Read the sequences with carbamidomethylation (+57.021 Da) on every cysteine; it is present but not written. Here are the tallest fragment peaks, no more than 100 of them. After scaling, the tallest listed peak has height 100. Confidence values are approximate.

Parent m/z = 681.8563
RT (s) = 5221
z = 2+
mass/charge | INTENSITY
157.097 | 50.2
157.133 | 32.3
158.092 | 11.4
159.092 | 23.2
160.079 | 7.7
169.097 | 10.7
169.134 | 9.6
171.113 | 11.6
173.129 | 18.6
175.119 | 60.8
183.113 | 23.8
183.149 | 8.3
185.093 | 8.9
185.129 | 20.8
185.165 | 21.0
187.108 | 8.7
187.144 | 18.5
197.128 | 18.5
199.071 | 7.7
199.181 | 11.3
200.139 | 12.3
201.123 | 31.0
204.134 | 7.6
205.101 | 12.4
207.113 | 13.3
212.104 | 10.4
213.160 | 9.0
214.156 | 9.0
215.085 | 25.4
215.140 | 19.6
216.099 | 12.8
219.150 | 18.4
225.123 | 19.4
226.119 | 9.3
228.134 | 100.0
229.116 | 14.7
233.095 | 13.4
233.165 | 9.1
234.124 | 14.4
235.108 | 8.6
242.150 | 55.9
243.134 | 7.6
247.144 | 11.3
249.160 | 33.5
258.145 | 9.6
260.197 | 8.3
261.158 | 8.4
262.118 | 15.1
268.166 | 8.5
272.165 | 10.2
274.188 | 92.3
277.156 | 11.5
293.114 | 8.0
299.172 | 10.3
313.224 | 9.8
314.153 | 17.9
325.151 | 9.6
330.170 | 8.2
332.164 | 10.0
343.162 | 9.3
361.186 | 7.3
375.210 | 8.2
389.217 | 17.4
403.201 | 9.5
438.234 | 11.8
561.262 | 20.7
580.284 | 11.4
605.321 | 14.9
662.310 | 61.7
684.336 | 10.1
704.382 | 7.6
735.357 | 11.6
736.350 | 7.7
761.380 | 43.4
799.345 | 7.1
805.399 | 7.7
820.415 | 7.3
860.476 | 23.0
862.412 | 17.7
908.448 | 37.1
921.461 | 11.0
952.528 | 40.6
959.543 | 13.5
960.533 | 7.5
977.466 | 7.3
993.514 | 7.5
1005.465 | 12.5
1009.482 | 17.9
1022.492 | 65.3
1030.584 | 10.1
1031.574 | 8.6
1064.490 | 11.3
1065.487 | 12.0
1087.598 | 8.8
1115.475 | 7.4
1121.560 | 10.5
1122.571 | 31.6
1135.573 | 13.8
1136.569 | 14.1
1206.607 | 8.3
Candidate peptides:
* GVAINFVTGDDVR (99%)
Precursor error: +3.0 ppm
Fragment ions: [(228.134, "b3"), (274.188, "y2"), (1022.492, "y9"), (662.310, "y6"), (175.119, "y1"), (157.097, "b2"), (761.380, "y7"), (908.448, "y8"), (561.262, "y5"), (389.217, "y3"), (1136.569, "y10 isotope"), (1135.573, "y10"), (1005.465, "y9-NH3"), (200.139, "a3"), (438.234, "b5-NH3"), (158.092, "y1-NH3"), (299.172, "internal AIN"), (258.145, "internal VTG"), (1206.607, "y11"), (361.186, "internal NFV")]

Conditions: The digestion used trypsin. Recorded on Q Exactive.